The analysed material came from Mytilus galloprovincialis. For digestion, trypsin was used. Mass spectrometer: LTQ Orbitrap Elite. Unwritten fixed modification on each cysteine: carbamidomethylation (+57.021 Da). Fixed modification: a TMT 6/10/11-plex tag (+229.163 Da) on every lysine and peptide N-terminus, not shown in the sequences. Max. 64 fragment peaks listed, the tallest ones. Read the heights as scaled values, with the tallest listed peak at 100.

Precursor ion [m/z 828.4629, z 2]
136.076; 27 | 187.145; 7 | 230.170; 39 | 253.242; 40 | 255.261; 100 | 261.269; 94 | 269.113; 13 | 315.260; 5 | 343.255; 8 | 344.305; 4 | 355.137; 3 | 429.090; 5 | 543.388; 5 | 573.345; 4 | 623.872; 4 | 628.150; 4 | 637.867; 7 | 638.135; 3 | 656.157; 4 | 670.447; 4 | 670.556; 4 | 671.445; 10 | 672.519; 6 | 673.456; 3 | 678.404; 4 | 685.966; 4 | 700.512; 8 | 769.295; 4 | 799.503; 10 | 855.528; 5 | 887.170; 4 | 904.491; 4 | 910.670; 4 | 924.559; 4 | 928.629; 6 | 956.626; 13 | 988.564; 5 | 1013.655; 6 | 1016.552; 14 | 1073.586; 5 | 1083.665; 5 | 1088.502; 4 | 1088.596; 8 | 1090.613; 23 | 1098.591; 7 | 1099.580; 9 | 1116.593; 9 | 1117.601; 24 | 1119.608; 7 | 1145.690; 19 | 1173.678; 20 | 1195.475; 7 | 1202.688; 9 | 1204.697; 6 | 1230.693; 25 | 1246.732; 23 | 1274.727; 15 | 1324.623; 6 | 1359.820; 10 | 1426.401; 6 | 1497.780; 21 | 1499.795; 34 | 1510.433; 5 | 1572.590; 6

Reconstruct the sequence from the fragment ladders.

Precursor record: m/z 828.4629 | charge 2+ | neutral mass 1654.911 Da.

b ladder as read from the N-terminus, with a proton (1.007) as the base:
b1 343.255: +342.248 = L/I with the terminal +229.16
b2 700.512: +357.257 = K(+229.16)
b4 956.626: +256.114 = tentatively Q + Q
b5 1013.655: +57.029 = G
b6 1173.678: +160.023 = C(+57.02)
b7 1274.727: +101.049 = T
Gap from the last b ion to MH+ - H2O: 363.18 = an unresolved gap

So far the sequence reads LK(256.114 Da)GCT(363.18 Da), with masses in place of the unread parts. L = Leu or Ile.

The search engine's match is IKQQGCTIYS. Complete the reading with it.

256.114 Da is QQ, whose residues add up to 256.117.
363.18 Da is IYS, whose residues add up to 363.179.
Peptide mass: 1654.912 Da (calculated).

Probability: 99%
Fragment matches:
mz,ion
136.08,imm. Y
230.17,tag ion
269.11,y2
315.26,a1
343.26,b1
637.87,b7^2
672.52,a2
700.51,b2
928.63,a4
956.63,b4
1013.66,b5
1145.69,a6
1173.68,b6
1246.73,a7
1274.73,b7